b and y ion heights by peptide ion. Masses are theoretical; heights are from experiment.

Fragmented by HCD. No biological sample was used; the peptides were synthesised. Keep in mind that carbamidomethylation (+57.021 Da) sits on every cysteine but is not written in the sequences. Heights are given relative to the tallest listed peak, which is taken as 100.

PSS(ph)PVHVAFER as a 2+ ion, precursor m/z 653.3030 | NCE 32
758.394, 100 "y6"
379.701, 57 "y6++"
522.267, 47 "y4"
954.516, 44 "y8"
621.336, 39 "y5"
352.090, 21 "b3"
477.761, 21 "y8++"
175.119, 19 "y1"
857.463, 12 "y7"
451.230, 9 "y3"
561.261, 9 "y9++"
185.092, 7 "b2"
548.212, 4 "b5"
685.271, 4 "b6"
304.162, 3 "y2"
429.235, 3 "y7++"
1131.487, 2 "b10"
784.339, 1 "b7"
855.376, 1 "b8"
1121.514, 1 "y9"

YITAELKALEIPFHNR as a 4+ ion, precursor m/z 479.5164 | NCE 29
670.342, 100 "y5"
335.675, 75 "y5++"
546.970, 61 "y14+++"
426.221, 21 "y3"
573.289, 19 "y4"
392.217, 16 "y6++"
277.155, 13 "b2"
769.428, 11 "y13++"
513.280, 10 "y8++"
612.846, 10 "y10++"
733.909, 10 "y12++"
548.799, 8 "y9++"
584.665, 8 "y15+++"
669.388, 8 "y11++"
819.952, 7 "y14++"
289.162, 5 "y2"
783.426, 5 "y6"
912.469, 5 "y7"
175.119, 4 "y1"
213.614, 4 "y3++"
446.594, 3 "y11+++"
489.609, 3 "y12+++"
1025.553, 3 "y8"
1096.590, 3 "y9"
287.148, 2 "y4++"
378.202, 2 "b3"
456.738, 2 "y7++"
1132.625, 1 "b10"

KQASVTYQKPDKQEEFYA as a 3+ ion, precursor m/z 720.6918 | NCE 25
253.118, 100 "y2"
954.479, 97 "b16++"
880.944, 43 "b15++"
906.468, 38 "b8"
1016.487, 30 "y17++"
1126.505, 30 "y9"
952.457, 27 "y16++"
615.346, 24 "b6"
778.409, 22 "b7"
514.298, 19 "b5"
257.161, 14 "b2"
400.187, 11 "y3"
517.785, 11 "b9++"
563.756, 11 "y9++"
623.825, 11 "b11++"
816.423, 11 "b14++"
328.198, 8 "b3"
687.872, 8 "b12++"
751.902, 8 "b13++"
916.939, 8 "y15++"
453.738, 5 "b8++"
627.804, 5 "y10++"
1034.563, 5 "b9"
566.311, 3 "b10++"
873.423, 3 "y14++"
1036.010, 3 "b17++"
1254.600, 3 "y10"

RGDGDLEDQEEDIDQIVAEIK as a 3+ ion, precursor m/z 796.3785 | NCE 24
915.515, 100 "y8"
858.359, 72 "b8"
743.332, 65 "b7"
460.277, 62 "y4"
680.268, 56 "b12++"
559.345, 47 "y5"
1359.530, 40 "b12"
986.417, 39 "b9"
1143.626, 38 "y10"
558.234, 37 "b10++"
672.429, 35 "y6"
147.113, 34 "y1"
914.895, 34 "b16++"
260.197, 33 "y2"
614.289, 32 "b6"
1115.460, 28 "b10"
1272.668, 27 "y11"
800.488, 26 "y7"
389.239, 21 "y3"
794.324, 17 "b14++"
1028.599, 17 "y9"
501.205, 15 "b5"
622.755, 14 "b11++"
736.810, 12 "b13++"
964.429, 12 "b17++"
1244.503, 11 "b11"
1401.711, 11 "y12"
1064.469, 10 "b19++"
429.683, 9 "b8++"
493.712, 9 "b9++"
999.948, 7 "b18++"
1472.614, 6 "b13"
1587.641, 6 "b14"
636.838, 5 "y11++"
372.170, 4 "b7++"
329.157, 3 "b3"
400.747, 3 "y7++"
458.261, 3 "y8++"
701.359, 3 "y12++"
765.388, 3 "y13++"
1715.699, 3 "b15"